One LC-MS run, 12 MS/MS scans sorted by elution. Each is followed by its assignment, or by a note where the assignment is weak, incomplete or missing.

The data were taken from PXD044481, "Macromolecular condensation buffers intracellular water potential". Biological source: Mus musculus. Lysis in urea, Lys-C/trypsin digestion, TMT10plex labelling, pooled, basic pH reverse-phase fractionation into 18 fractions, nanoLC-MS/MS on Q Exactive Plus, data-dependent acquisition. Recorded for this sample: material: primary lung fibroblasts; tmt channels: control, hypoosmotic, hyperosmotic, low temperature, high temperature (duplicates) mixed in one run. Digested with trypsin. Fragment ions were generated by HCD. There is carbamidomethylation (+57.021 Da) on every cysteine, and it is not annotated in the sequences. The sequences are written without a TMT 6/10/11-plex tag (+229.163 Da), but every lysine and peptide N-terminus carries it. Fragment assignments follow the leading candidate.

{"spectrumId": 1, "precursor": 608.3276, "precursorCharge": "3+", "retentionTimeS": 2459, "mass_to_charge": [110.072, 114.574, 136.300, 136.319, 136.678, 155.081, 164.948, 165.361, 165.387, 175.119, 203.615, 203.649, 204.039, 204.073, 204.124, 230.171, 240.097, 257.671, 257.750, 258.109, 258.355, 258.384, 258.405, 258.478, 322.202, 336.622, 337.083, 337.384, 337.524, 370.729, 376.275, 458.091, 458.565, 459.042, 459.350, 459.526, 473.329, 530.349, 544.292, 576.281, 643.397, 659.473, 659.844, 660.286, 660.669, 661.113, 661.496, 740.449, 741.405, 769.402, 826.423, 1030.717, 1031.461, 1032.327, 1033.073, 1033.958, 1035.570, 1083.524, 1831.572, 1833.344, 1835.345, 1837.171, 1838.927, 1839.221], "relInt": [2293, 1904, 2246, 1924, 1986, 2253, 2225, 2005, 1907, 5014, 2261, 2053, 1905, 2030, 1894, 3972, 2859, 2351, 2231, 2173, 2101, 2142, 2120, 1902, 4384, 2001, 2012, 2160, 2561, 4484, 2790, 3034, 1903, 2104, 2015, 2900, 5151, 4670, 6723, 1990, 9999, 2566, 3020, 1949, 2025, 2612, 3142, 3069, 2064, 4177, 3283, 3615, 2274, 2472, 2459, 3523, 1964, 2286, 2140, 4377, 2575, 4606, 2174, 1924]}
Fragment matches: 376.275: y1; 473.329: y2; 530.349: y3; 643.397: y4; 322.202: y4++; 740.449: y5; 370.729: y5++; 544.292: b4; 769.402: b6; 826.423: b7; 1083.524: b10; 659.844: y12-H2O++; 741.405: a6; 240.097: int. P(ox)SG-H2O; 258.109: int. P(ox)SG; 230.171: whole tag
Plausible peptides: {"GP(ox)SGPQGP(ox)SGPP(ox)GPK": 0.70}

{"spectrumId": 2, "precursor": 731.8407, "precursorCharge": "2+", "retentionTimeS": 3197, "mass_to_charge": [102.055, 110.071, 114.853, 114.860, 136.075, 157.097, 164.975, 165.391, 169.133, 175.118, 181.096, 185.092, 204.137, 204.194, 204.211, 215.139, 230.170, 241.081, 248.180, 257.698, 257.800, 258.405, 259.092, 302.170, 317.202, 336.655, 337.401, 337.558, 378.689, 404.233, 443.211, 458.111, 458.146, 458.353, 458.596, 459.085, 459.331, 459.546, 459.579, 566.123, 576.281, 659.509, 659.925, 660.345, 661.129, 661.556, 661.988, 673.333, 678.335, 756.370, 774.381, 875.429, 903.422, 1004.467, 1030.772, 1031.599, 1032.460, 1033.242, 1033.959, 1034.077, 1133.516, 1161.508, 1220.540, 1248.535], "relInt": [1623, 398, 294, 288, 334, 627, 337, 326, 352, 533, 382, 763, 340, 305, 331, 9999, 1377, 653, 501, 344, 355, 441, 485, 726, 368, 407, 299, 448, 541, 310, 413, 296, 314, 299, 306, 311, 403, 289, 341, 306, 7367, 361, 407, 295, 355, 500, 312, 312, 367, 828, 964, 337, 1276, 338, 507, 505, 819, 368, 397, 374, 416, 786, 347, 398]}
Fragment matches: 215.139: y2; 302.170: y3; 317.202: b1; 404.233: b2; 576.281: b4; 673.333: b5; 774.381: b6; 903.422: b7; 1032.460: b8; 1161.508: b9; 1248.535: b10; 756.370: b6-H2O; 875.429: a7; 1004.467: a8; 1133.516: a9; 1220.540: a10; 157.097: int. SP-CO; 185.092: int. SP; 241.081: int. EE-H2O; 259.092: int. EE; 102.055: immonium E; 230.170: whole tag
Plausible peptides: {"SSGDPTEEESPV": 0.99}
Monoisotopic mass: 1461.6674 Da; Error: -0.4 ppm; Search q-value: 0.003; Protein match: Monocarboxylate transporter 1 (Slc16a1, P53986); Residues whose order the peaks leave open: G3-D4, P11-V12

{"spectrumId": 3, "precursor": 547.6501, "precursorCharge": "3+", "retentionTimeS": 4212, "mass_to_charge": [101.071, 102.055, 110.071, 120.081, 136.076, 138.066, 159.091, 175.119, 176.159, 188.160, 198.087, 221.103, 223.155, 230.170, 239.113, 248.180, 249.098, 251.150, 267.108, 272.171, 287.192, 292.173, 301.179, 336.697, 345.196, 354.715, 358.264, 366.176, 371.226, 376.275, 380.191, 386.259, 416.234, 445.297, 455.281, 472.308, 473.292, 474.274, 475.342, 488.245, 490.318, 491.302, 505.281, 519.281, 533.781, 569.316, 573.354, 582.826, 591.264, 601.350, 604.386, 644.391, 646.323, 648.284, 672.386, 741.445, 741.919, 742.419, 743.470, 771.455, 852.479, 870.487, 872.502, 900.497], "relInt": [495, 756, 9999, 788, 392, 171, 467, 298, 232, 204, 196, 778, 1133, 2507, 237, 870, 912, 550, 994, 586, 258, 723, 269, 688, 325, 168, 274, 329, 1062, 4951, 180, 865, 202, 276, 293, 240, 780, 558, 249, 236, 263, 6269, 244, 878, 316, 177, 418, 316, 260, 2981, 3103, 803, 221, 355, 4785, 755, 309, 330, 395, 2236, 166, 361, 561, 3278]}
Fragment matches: 376.275: y1; 491.302: y2; 604.386: y3; 741.445: y4; 371.226: y4++; 870.487: y5; 287.192: b1; 386.259: b2; 473.292: b3; 601.350: b4; 672.386: b5; 771.455: b6; 900.497: b7; 519.281: b8++; 474.274: y2-NH3; 852.479: y5-H2O; 455.281: b3-H2O; 358.264: a2; 445.297: a3; 573.354: a4; 644.391: a5; 872.502: a7; 223.155: int. HI-CO; 239.113: int. EH-CO; 249.098: int. EH-H2O; 251.150: int. HI; 267.108: int. EH; 366.176: int. VEH; 380.191: int. EHI; 101.071: immonium Q; 102.055: immonium E; 110.071: immonium H; 230.170: whole tag
Plausible peptides: {"GVSQAVEHIN(deam)K": 0.99}
Monoisotopic mass: 1639.9299 Da; Error: -0.9 ppm; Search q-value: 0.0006; Residues whose order the peaks leave open: none

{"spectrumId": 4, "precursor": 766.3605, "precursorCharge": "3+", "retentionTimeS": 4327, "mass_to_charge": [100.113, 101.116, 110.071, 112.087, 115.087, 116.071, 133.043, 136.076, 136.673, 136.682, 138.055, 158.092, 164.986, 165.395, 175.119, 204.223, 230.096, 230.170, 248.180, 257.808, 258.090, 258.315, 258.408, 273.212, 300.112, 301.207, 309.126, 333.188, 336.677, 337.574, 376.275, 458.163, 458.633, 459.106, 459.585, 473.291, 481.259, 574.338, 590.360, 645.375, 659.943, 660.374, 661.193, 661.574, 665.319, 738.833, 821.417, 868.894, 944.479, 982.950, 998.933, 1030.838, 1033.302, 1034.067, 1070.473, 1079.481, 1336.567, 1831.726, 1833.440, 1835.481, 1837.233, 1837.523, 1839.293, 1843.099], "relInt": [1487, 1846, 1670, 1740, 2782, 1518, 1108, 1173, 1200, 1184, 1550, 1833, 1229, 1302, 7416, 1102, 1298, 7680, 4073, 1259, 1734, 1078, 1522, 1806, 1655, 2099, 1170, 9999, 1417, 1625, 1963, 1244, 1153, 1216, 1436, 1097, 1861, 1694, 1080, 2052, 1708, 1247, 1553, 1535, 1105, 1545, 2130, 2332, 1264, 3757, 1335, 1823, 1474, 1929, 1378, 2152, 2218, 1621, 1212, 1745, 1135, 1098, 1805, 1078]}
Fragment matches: nothing assigned
Plausible peptides: none found

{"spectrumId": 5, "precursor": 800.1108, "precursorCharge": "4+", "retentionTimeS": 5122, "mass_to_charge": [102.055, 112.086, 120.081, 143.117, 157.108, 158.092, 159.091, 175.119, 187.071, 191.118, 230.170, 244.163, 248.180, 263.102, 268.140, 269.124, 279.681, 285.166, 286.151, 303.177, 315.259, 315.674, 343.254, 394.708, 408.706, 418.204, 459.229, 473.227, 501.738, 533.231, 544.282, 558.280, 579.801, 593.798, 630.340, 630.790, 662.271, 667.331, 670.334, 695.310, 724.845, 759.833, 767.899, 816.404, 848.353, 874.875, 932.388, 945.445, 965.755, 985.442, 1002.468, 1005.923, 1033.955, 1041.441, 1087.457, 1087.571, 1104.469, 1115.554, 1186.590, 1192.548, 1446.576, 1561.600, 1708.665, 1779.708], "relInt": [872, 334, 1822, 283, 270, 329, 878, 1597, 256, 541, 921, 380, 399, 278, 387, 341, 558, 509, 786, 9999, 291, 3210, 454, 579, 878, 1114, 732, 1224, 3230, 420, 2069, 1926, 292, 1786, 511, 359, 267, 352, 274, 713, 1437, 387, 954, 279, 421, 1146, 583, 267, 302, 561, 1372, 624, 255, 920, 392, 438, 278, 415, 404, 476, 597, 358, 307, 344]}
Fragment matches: 175.119: y1; 303.177: y2; 418.204: y3; 533.231: y4; 662.271: y5; 848.353: y6; 1104.469: y8; 630.790: y9++; 695.310: y10++; 759.833: y11++; 874.875: y13++; 932.388: y14++; 1005.923: y15++; 1041.441: y16++; 630.340: b3; 315.674: b3++; 816.404: b5; 408.706: b5++; 945.445: b6; 473.227: b6++; 1002.468: b7; 501.738: b7++; 1115.554: b8; 558.280: b8++; 1186.590: b9; 593.798: b9++; 667.331: b10++; 724.845: b11++; 157.108: y1-H2O; 158.092: y1-NH3; 285.166: y2-H2O; 286.151: y2-NH3; 670.334: b4-NH3; 985.442: b7-NH3; 187.071: int. GE; 263.102: int. FD; 102.055: immonium E; 112.086: immonium R-NH3; 120.081: immonium F; 159.091: immonium W; 230.170: whole tag
Plausible peptides: {"REDGEEGIAFDTEEERQQWEDDQR picked at isotope +1": 0.99}
Monoisotopic mass: 3195.4180 Da; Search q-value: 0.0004; Residues whose order the peaks leave open: R1-D3, G4-E5, T12-E13

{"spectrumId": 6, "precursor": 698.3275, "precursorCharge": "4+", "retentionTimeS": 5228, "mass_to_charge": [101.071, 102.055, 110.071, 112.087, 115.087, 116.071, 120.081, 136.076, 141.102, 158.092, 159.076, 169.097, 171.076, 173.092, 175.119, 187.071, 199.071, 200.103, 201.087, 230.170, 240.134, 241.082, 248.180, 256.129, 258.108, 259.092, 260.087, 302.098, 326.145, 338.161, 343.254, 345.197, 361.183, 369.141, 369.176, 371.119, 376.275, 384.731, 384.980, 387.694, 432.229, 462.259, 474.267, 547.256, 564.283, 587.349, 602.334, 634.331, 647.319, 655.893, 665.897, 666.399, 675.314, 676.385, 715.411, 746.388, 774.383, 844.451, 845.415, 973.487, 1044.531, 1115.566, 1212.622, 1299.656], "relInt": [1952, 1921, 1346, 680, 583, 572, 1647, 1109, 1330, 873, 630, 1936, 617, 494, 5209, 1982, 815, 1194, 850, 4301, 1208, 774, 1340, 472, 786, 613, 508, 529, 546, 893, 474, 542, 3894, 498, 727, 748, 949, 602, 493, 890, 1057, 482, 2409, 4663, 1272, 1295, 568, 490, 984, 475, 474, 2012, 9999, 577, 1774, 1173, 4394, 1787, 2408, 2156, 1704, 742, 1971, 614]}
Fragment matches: 175.119: y1; 361.183: y3; 474.267: y4; 587.349: y5; 715.411: y6; 844.451: y7; 1044.531: y9; 1115.566: y10; 1212.622: y11; 1299.656: y12; 345.197: b1; 432.229: b2; 547.256: b3; 675.314: b4; 774.383: b5; 845.415: b6; 973.487: b7; 158.092: y1-NH3; 647.319: a4; 746.388: a5; 141.102: int. PA-CO; 159.076: int. GE-CO; 169.097: int. PA; 173.092: int. AE-CO; 187.071: int. GE; 200.103: int. AQ; 201.087: int. AE; 240.134: int. PAA; 241.082: int. EE-H2O; 256.129: int. SPA; 258.108: int. EQ; 259.092: int. EE; 260.087: int. SDG; 302.098: int. DGE; 369.176: int. PAAE; 101.071: immonium Q; 102.055: immonium E; 112.087: immonium R-NH3; 230.170: whole tag
Plausible peptides: {"DSDQVAQSDGEESPAAEEQLLGER picked at isotope +1": 0.99}
Monoisotopic mass: 2788.2838 Da; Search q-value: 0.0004; Protein match: Protein transport protein Sec31A (Sec31a, Q3UPL0); Residues whose order the peaks leave open: S8-E12, A16-E17, G22-E23

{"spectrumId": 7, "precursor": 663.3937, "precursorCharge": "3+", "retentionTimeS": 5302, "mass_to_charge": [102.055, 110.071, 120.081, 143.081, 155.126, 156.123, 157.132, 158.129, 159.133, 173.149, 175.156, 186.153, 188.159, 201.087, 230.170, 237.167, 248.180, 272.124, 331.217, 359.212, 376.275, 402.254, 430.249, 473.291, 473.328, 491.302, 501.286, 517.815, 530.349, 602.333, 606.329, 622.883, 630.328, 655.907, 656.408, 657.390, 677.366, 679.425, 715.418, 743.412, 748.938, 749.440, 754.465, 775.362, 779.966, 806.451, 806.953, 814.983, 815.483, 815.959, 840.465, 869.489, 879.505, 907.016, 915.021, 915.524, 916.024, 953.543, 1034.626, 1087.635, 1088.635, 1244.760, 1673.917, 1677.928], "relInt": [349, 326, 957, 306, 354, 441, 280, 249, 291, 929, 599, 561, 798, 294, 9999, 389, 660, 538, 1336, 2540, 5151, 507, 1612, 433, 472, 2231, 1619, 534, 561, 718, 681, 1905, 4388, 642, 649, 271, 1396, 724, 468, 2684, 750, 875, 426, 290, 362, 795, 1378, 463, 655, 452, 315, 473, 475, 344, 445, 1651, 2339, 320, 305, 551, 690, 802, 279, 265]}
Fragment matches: 376.275: y1; 491.302: y2; 606.329: y3; 677.366: y4; 1034.626: y5; 517.815: y5++; 1244.760: y7; 622.883: y7++; 679.425: y8++; 814.983: y11++; 359.212: b1; 430.249: b2; 501.286: b3; 630.328: b4; 743.412: b5; 840.465: b6; 953.543: b7; 655.907: b8++; 748.938: b10++; 806.451: b11++; 331.217: a1; 402.254: a2; 473.291: a3; 602.333: a4; 715.418: a5; 657.390: p-NH3+++; 143.081: int. AA; 201.087: int. AE; 272.124: int. AAE; 754.465: int. PIKAD; 869.489: int. PIKADD; 102.055: immonium E; 230.170: whole tag; 656.408: b8++ isotope; 749.440: b10++ isotope; 806.953: b11++ isotope; 815.483: y11++ isotope
Plausible peptides: {"EAAELPIKADDK picked at isotope +1": 0.99}
Monoisotopic mass: 1986.1606 Da; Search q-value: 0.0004; Protein match: Zinc transporter ZIP10 (Slc39a10, Q6P5F6); Residues whose order the peaks leave open: none

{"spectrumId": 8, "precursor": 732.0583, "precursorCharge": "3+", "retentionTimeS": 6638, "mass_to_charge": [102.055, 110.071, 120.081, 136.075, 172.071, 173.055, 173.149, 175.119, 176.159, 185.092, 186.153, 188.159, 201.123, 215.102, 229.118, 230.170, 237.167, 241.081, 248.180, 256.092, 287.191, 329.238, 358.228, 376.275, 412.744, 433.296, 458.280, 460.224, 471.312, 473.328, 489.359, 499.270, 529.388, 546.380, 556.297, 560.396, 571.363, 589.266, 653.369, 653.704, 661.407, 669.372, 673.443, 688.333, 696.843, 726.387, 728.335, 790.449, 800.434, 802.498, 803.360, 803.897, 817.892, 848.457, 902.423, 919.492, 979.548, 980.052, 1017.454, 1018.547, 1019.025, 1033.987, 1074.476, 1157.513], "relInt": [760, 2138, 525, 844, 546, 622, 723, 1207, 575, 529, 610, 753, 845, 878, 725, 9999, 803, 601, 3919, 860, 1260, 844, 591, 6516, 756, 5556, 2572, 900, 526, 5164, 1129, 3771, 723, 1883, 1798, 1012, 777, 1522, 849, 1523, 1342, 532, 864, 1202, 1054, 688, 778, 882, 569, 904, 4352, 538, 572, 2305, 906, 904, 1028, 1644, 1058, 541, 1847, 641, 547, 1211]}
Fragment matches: 376.275: y1; 489.359: y2; 560.396: y3; 802.498: y5; 848.457: y14++; 287.191: b1; 499.270: b3; 556.297: b4; 669.372: b5; 726.387: p-NH3+++; 102.055: immonium E; 230.170: whole tag
Plausible peptides: {"GPDGLTALEATDNQAIK with a sodium ion in place of a proton (+21.982 Da) (unlocalised)": 0.90}
Protein match: Myotrophin (Mtpn, P62774)

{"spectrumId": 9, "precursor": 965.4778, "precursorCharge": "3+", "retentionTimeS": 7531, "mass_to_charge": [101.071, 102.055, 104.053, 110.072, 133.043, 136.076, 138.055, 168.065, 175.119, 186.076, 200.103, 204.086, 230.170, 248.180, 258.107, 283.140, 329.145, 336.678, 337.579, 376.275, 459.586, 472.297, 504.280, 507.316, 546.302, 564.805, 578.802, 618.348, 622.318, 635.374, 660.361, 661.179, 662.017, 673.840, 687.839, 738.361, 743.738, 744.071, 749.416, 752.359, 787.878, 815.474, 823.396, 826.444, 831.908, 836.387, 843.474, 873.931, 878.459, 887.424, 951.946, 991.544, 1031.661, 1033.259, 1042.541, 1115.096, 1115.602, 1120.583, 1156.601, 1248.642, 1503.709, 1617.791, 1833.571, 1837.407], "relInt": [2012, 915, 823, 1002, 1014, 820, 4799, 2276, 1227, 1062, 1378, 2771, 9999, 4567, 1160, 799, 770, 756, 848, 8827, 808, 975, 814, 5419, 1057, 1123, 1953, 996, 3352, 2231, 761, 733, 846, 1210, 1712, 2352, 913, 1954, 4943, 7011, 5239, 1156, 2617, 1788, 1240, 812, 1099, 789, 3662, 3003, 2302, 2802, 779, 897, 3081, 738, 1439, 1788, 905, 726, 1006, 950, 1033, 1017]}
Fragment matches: 376.275: y1; 507.316: y2; 635.374: y3; 749.416: y4; 878.459: y5; 991.544: y6; 1120.583: y7; 1248.642: y8; 546.302: b2; 843.474: b5; 1156.601: b8; 578.802: b8++; 622.318: b9++; 687.839: b10++; 1503.709: b11; 752.359: b11++; 787.878: b12++; 823.396: b13++; 887.424: b14++; 951.946: b15++; 618.348: y3-NH3; 826.444: b5-NH3; 815.474: a5; 200.103: int. AQ; 258.107: int. QE; 329.145: int. AQE; 101.071: immonium Q; 102.055: immonium E; 104.053: immonium M; 133.043: immonium C(cam); 230.170: whole tag
Plausible peptides: {"CRPSLPSESMEAAQELENQMK picked at isotope +1": 0.99}
Monoisotopic mass: 2892.4185 Da; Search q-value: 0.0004; Protein match: Transmembrane protein 120A (Tmem120a, Q8C1E7); Residues whose order the peaks leave open: C1-R2, P3-L5, P6-E8

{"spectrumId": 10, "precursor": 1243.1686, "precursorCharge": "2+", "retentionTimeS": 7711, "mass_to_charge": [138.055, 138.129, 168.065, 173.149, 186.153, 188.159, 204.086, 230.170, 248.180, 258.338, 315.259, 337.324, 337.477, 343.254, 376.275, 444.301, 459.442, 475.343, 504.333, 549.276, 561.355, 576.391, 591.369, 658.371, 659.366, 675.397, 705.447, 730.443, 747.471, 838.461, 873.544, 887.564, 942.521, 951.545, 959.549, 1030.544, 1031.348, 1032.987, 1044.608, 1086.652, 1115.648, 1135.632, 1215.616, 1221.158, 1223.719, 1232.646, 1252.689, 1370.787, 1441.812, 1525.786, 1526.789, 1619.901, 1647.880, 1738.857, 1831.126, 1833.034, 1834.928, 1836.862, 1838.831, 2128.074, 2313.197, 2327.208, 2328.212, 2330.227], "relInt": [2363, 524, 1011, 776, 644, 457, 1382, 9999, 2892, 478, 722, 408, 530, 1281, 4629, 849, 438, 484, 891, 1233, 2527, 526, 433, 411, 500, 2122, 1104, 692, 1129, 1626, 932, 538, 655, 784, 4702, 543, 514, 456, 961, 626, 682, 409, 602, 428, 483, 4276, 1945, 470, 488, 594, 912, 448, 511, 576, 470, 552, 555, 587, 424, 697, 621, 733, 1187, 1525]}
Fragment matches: 376.275: y1; 504.333: y2; 561.355: y3; 675.397: y4; 838.461: y5; 951.545: y6; 1252.689: y9; 1525.786: y12; 343.254: b1; 444.301: b2; 591.369: b3; 747.471: b4; 959.549: b6; 1232.646: b9; 658.371: y4-NH3; 730.443: b4-NH3; 942.521: b6-NH3; 1215.616: b9-NH3; 315.259: a1; 230.170: whole tag; 1526.789: y12 isotope
Plausible peptides: {"ITFRPDSADGMLLYNGQK picked at isotope +1": 0.99}
Monoisotopic mass: 2483.3248 Da; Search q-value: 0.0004; Protein match: Basement membrane-specific heparan sulfate proteoglycan core protein (Hspg2, Q05793); Residues whose order the peaks leave open: P5-D6, S7-D9, G10-L12

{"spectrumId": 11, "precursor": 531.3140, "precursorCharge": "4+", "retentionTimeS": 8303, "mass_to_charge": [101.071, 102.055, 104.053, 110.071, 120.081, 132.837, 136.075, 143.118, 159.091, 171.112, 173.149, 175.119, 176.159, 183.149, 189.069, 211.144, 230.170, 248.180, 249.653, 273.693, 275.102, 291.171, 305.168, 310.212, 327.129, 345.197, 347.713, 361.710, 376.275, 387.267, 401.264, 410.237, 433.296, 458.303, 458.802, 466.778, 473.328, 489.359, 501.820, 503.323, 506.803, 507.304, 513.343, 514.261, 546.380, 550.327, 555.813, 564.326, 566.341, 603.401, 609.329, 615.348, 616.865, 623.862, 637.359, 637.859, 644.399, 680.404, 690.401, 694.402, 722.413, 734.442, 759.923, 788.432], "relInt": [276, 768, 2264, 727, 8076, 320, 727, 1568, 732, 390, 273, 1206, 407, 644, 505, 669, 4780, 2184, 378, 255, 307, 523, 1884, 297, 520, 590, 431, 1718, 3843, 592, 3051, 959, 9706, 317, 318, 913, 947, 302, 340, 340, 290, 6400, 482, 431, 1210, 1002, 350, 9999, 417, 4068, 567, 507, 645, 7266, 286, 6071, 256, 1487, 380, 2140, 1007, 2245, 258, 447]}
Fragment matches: 376.275: y1; 433.296: y2; 546.380: y3; 273.693: y3++; 603.401: y4; 734.442: y5; 345.197: b1; 401.264: b3++; 507.304: b5++; 564.326: b6++; 637.859: b7++; 694.402: b8++; 759.923: b9++; 788.432: b10++; 555.813: b6-NH3++; 143.118: int. GL-CO; 171.112: int. GL; 189.069: int. MG; 327.129: int. PDN; 104.053: immonium M; 120.081: immonium F; 230.170: whole tag
Plausible peptides: {"DVKPDNFLMGLGK picked at isotope +1": 0.99}
Monoisotopic mass: 2120.2272 Da; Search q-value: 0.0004; Residues whose order the peaks leave open: V2-K3, P4-D5

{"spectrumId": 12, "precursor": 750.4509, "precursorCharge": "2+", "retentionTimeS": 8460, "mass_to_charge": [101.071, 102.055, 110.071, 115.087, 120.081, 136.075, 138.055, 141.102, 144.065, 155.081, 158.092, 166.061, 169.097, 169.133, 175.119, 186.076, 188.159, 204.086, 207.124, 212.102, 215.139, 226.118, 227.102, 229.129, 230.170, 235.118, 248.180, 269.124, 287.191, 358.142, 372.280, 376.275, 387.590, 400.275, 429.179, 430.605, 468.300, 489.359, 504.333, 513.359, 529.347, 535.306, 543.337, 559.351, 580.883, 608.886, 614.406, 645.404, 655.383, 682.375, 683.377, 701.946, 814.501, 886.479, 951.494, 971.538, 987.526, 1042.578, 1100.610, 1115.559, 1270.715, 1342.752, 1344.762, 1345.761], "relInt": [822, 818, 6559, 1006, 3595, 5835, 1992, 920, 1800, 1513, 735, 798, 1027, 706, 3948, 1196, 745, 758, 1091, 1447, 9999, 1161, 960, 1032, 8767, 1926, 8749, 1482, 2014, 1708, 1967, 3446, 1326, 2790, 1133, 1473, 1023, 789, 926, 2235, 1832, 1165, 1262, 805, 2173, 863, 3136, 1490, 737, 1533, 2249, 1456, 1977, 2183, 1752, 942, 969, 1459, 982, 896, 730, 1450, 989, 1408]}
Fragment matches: 175.119: y1; 529.347: y5; 886.479: y8; 987.526: y9; 1100.610: y10; 287.191: b1; 400.275: b2; 513.359: b3; 614.406: b4; 971.538: b7; 1042.578: b8; 158.092: y1-NH3; 229.129: y2-NH3; 372.280: a2; 358.142: int. PME; 429.179: int. PMEA; 102.055: immonium E; 230.170: whole tag
Plausible peptides: {"GLLTPMEAVIAR": 0.90}
Monoisotopic mass: 1498.8744 Da; Error: +8.5 ppm; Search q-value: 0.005; Protein match: URB2 ribosome biogenesis 2 homolog (S. cerevisiae) (Urb2, E9Q7L1); Residues whose order the peaks leave open: P5-E7, V9-A11